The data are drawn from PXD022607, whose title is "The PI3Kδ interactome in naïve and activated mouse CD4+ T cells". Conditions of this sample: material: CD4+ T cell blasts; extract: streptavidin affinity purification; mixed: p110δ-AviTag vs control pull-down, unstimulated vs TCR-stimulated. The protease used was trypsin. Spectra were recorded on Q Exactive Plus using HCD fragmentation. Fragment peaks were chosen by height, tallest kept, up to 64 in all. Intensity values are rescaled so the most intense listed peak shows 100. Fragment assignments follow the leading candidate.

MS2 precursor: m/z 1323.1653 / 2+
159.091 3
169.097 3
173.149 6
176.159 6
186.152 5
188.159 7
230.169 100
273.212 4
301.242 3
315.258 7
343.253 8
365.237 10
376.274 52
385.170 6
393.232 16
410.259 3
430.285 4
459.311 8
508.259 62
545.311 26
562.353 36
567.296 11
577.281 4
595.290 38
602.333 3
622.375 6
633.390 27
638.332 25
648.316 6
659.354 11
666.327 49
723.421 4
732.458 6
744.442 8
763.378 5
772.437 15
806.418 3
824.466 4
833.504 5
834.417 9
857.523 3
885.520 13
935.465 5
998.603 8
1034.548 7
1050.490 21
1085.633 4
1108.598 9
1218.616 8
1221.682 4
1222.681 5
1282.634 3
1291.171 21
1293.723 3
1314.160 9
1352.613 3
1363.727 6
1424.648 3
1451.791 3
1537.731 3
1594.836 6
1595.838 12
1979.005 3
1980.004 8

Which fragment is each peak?
376.274 y1 +K[TMT6plex], 343.253 b1 +[TMT6plex]-L, 430.285 b2 +S, 545.311 b3 +D, 602.333 b4 +G, 659.354 b5 +G, 772.437 b6 +L, 885.520 b7 +L, 998.603 b8 +L, 1085.633 b9 +S, 1363.727 b11 +YD, 459.311 y2-CH4SO, 622.375 y3-CH4SO, 723.421 y4-CH4SO, 824.466 y5-CH4SO, 1218.616 y9-CH4SO, 1980.004 y16-CH4SO, 315.258 a1, 744.442 a6, 857.523 a7, 1291.171 p-CH4SO^2+, 1314.160 p-H2O^2+, 230.169 tag ion

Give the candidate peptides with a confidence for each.
[TMT6plex]-LSDGGLLLSYDGSSYTTYM[Oxidation]K[TMT6plex], 99%

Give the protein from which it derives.
Acetyl-CoA carboxylase 1 (Acaca, Q5SWU9), residues 708 to 727.

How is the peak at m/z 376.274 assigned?
The signal at m/z 376.274 corresponds to y1, namely the last residue (K), charge 1+.

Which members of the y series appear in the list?
y1.